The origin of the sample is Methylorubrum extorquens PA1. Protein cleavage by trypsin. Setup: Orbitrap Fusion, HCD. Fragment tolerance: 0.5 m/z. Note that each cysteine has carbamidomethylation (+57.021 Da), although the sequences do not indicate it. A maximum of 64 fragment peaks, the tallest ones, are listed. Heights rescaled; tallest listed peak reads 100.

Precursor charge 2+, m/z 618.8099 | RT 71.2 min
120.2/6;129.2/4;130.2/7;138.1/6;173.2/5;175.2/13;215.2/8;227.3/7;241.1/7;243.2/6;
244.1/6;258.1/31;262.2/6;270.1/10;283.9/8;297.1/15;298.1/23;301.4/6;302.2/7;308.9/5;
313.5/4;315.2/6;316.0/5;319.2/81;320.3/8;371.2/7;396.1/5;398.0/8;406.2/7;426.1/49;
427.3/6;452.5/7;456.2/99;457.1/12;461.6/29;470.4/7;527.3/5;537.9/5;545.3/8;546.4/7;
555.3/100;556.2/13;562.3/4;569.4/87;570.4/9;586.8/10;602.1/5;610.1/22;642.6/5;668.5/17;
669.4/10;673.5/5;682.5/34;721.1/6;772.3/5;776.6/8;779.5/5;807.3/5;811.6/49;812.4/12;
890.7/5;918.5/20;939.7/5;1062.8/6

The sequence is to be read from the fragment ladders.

For the precursor at m/z 618.8099 in charge state 2+, the neutral mass is 1235.605 Da.

Start at 19.018 (water plus a proton) and follow the y series from the C-terminus:
y1 175.2: +156.2 = R
y2 262.2: +87.0 = S
y3 319.2: +57.0 = G
y4 456.2: +137.0 = H
y5 569.4: +113.2 = L/I
y6 682.5: +113.1 = L/I
y7 811.6: +129.1 = E
y8 939.7: +128.1 = K/Q
Delta mass, final y ion to intact peptide (MH+): 296.9 = maybe C(+57.02) + H; order not shown

In the b series, reading runs from the N-terminus and begins at a proton (1.007):
b2 298.1: +297.1 = maybe C(+57.02) + H; order not shown
b3 426.1: +128.0 = K/Q
b4 555.3: +129.2 = E
b5 668.5: +113.2 = L/I
b7 918.5: +250.0 = maybe H + L/I, or S + Y; order not shown
Going from the last b ion to the whole peptide (MH+ minus water): 300.1 = maybe H + Y, or N + W; order not shown

These singly charged ions give only part of the sequence: <gap 297.1>(K/Q)ELLHGSR. Read L as L or I.

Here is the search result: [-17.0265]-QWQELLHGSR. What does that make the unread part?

[-17.0265]-QW weighs 297.111, for the gap of 297.1.
The peptide's calculated mass is 1235.605 Da.

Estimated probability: 0.99
Ion assignments:
- y1, 175.2
- y2, 262.2
- a2, 270.1
- b2, 298.1
- y3-NH3, 302.2
- y3, 319.2
- b3, 426.1
- b3+i, 427.3
- y4, 456.2
- y4+i, 457.1
- y8²⁺, 470.4
- a4, 527.3
- b4, 555.3
- b4+i, 556.2
- y5, 569.4
- y5+i, 570.4
- parent-H2O²⁺, 610.1
- b5, 668.5
- y6, 682.5
- y7, 811.6
- y7+i, 812.4
- b7, 918.5
- y8, 939.7